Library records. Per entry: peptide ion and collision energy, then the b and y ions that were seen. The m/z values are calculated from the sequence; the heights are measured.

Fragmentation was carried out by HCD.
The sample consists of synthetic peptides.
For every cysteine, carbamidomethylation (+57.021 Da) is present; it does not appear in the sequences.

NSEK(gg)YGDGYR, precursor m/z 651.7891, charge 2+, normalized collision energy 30
(175.119,80) y1
(202.082,150) b2
(331.125,120) b3
(395.204,320) y3
(486.730,150) y7^2
(510.231,100) y4
(551.252,100) y8^2
(567.252,729) y5
(573.263,90) b4
(594.768,430) y9^2
(730.315,999) y6
(736.326,50) b5
(972.453,390) y7
(1101.496,170) y8

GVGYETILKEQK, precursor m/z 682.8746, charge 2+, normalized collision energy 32
(147.113,260) y1
(157.097,569) b2
(214.119,529) b3
(275.171,290) y2
(377.182,100) b4
(404.214,300) y3
(430.266,110) y7^2
(494.787,160) y8^2
(506.225,70) b5
(532.309,729) y4
(545.793,10) b10^2
(576.319,240) y9^2
(604.830,809) y10^2
(607.272,70) b6
(645.393,869) y5
(654.364,70) y11^2
(720.356,70) b7
(758.477,490) y6
(833.440,30) b8
(859.525,999) y7
(961.535,10) b9
(988.567,899) y8
(1090.578,120) b10
(1151.631,120) y9
(1208.652,559) y10
(1218.636,70) b11

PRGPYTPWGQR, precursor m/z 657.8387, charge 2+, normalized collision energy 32
(175.119,500) y1
(254.161,666) b2
(643.331,500) y5
(672.346,333) b6
(1004.495,166) y8
(1061.516,999) y9
(1140.558,166) b10

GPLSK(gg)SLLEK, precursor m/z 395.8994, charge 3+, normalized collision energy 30
(147.113,559) y1
(155.081,999) b2
(195.123,20) y3^2
(251.665,30) y4^2
(268.166,190) b3
(276.155,480) y2
(355.198,100) b4
(389.239,769) y3
(416.250,60) y6^2
(459.766,170) y7^2
(502.324,290) y4
(516.308,80) y8^2
(564.835,40) y9^2
(589.356,779) y5
(597.336,20) b5
(684.367,30) b6
(797.452,20) b7
(831.493,70) y6
(918.525,140) y7

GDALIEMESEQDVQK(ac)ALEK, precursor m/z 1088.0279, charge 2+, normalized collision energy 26
(147.113,130) y1
(244.093,360) b3
(276.155,220) y2
(357.177,839) b4
(389.239,410) y3
(460.277,370) y4
(470.261,330) b5
(599.304,360) b6
(630.382,390) y5
(730.344,190) b7
(758.441,400) y6
(788.880,40) y13^2
(857.509,200) y7
(859.387,240) b8
(972.536,390) y8
(1075.461,30) b10
(1100.595,480) y9
(1229.637,340) y10
(1316.669,999) y11
(1318.547,50) b12
(1445.712,589) y12
(1576.752,519) y13
(1705.795,649) y14
(1818.879,90) y15

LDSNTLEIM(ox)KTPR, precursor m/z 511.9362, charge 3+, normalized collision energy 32
(175.119,70) y1
(229.118,500) b2
(272.172,230) y2
(316.150,40) b3
(324.679,60) y5^2
(373.219,220) y3
(381.221,80) y6^2
(445.742,100) y7^2
(501.314,170) y4
(502.284,210) y8^2
(531.241,30) b5
(552.808,290) y9^2
(609.829,190) y10^2
(648.350,220) y5
(653.345,999) y11^2
(710.859,849) y12^2
(761.434,280) y6
(773.368,20) b7
(890.476,390) y7
(1003.560,180) y8
(1104.608,80) y9

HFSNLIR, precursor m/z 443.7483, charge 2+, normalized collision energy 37
(175.119,569) y1
(285.135,400) b2
(288.203,140) y2
(372.167,10) b3
(401.287,50) y3
(486.210,80) b4
(515.330,80) y4
(599.294,90) b5
(602.362,889) y5
(749.430,999) y6

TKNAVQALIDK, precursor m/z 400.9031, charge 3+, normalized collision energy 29
(147.113,440) y1
(230.150,120) b2
(244.658,50) y4^2
(257.653,40) b5^2
(262.140,999) y2
(321.682,40) b6^2
(344.193,100) b3
(375.224,649) y3
(415.230,639) b4
(488.308,420) y4
(514.298,240) b5
(550.327,10) y10^2
(559.345,629) y5
(642.357,60) b6
(687.404,270) y6
(713.394,50) b7

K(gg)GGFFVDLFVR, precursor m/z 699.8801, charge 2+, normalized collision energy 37
(175.119,250) y1
(274.187,70) y2
(300.167,120) b2
(357.188,110) b3
(421.256,140) y3
(504.257,80) b4
(534.340,609) y4
(649.367,300) y5
(651.325,30) b5
(748.435,330) y6
(865.420,30) b7
(895.504,589) y7
(1042.572,250) y8
(1099.594,579) y9
(1156.615,999) y10

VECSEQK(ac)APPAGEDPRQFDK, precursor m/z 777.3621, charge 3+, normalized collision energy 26
(147.113,20) y1
(229.118,90) b2
(389.149,70) b3
(395.714,150) y6^2
(546.259,40) y9^2
(581.778,10) y10^2
(605.224,20) b5
(630.304,100) y11^2
(678.831,999) y12^2
(714.349,370) y13^2
(733.282,30) b6
(790.421,220) y6
(799.402,160) y14^2
(863.431,120) y15^2
(903.388,60) b7
(927.953,80) y16^2
(971.469,170) y17^2
(974.425,100) b8
(1051.484,230) y18^2
(1091.512,20) y9
(1116.005,40) y19^2
(1259.601,50) y11
(1356.654,80) y12

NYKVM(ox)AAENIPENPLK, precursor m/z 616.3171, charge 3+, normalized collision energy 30
(136.074,80) imm(Y)
(147.113,50) y1
(260.197,30) y2
(326.660,10) b5^2
(349.198,180) y6^2
(357.250,110) y3
(362.178,40) b6^2
(397.697,50) b7^2
(406.208,40) b3
(462.218,40) b8^2
(471.293,70) y4
(505.277,30) b4
(519.240,50) b9^2
(575.782,70) b10^2
(600.335,50) y5
(652.312,50) b5
(697.388,999) y6
(723.349,130) b6
(794.387,110) b7
(810.472,40) y7
(866.951,40) y15^2
(923.429,100) b8
(924.515,70) y8
(1037.472,190) b9
(1053.557,40) y9
(1150.556,30) b10

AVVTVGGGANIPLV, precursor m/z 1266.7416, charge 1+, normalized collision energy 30
(270.181,140) b3
(328.223,490) y3
(371.229,450) b4
(641.362,260) b8
(712.399,270) b9
(826.442,450) b10
(939.526,999) b11